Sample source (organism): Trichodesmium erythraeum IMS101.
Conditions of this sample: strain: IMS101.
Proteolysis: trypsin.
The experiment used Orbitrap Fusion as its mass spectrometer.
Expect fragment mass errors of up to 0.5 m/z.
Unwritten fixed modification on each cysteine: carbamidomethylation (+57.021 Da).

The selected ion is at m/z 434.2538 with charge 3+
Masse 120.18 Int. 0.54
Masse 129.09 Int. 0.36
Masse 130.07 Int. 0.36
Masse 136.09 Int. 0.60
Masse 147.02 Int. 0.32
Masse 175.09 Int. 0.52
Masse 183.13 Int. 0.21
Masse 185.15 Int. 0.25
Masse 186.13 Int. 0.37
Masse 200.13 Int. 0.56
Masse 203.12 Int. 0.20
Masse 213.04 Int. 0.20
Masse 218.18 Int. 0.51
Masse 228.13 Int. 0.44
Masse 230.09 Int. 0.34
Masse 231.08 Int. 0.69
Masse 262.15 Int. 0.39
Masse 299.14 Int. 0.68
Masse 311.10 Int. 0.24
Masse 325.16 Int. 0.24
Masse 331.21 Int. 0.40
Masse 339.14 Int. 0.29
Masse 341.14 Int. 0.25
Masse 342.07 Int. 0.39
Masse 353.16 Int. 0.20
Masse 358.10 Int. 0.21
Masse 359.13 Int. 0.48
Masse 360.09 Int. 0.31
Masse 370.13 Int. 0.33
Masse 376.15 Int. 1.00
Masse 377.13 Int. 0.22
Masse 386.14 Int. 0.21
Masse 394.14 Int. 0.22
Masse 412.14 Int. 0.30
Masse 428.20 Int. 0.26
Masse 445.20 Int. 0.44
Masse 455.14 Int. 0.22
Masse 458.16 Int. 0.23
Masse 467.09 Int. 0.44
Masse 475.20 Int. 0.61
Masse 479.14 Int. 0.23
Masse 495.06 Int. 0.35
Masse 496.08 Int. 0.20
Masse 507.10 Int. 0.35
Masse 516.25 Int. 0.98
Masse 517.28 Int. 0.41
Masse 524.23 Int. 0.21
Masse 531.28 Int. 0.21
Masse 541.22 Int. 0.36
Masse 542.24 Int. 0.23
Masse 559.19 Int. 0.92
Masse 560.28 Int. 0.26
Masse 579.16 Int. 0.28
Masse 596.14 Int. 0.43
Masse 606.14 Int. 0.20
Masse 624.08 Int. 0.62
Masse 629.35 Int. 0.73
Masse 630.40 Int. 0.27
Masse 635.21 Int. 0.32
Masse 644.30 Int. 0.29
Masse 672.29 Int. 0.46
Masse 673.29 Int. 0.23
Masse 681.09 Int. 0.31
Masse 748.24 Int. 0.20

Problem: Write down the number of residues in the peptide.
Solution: Number of residues: 12.

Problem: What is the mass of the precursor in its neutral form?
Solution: That works out to 1299.740 Da: (m/z − 1.00728) × 3.

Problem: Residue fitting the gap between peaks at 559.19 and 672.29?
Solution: For a gap of 113.10, the match is leucine or isoleucine (L/I), with residue mass 113.08.

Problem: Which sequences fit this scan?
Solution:
  NAEAKDLTVIVK (0.98)

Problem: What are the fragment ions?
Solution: y1 = 147.02, y3-H2O = 341.14, a4 = 358.10, y3 = 359.13, b4 = 386.14, y7++ = 394.14, precursor-H2O+++ = 428.20, y4 or y8++ = 458.16, y5 = 559.19, y5 13C = 560.28, y6 = 672.29, y6 13C = 673.29

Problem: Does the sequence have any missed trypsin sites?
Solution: Missed sites: 1, after K5.

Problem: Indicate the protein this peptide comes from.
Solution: GCN5-related N-acetyltransferase (Tery_1638, Q115B2), residues 5 to 16.

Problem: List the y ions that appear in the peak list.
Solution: y1, y3, y5, y6 and y7.